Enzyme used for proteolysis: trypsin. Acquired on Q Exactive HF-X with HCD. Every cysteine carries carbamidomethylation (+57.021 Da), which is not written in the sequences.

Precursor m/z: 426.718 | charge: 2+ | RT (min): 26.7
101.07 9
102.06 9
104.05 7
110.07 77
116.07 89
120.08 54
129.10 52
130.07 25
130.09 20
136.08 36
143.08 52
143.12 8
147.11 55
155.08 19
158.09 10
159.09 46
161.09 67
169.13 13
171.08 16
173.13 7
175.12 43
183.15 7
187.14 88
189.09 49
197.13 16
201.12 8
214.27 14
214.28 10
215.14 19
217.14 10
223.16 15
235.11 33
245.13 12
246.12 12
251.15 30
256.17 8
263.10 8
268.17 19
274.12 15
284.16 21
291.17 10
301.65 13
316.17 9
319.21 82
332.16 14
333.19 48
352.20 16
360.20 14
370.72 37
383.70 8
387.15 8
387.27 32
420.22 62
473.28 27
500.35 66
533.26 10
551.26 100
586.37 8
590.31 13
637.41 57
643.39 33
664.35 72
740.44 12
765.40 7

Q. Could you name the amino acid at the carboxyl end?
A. Lysine, K.

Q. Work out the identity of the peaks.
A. 104.05 = Imm-M, 129.10 = y1-H2O+, 130.09 = y1-NH3+, 147.11 = y1+, 159.09 = Imm-W, 161.09 = a2+, 171.08 = b2-H2O+, 189.09 = b2+, 284.16 = b3-H2O+, 316.17 = y2-NH3+, 332.16 = IMS internal, 333.19 = y2+, 420.22 = y3+, 533.26 = y4-H2O+, 551.26 = y4+, 664.35 = y5+, 765.40 = y6+

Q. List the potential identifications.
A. STIMSWK
Confidence: 0.99
Likely co-fragmented peptide: LPGIIAGGR (2+), giving 175.12 = y1+, 268.17 = b3+, 360.20 = y4+, 473.28 = y5+, 586.37 = y6+, 643.39 = y7+, 740.44 = y8+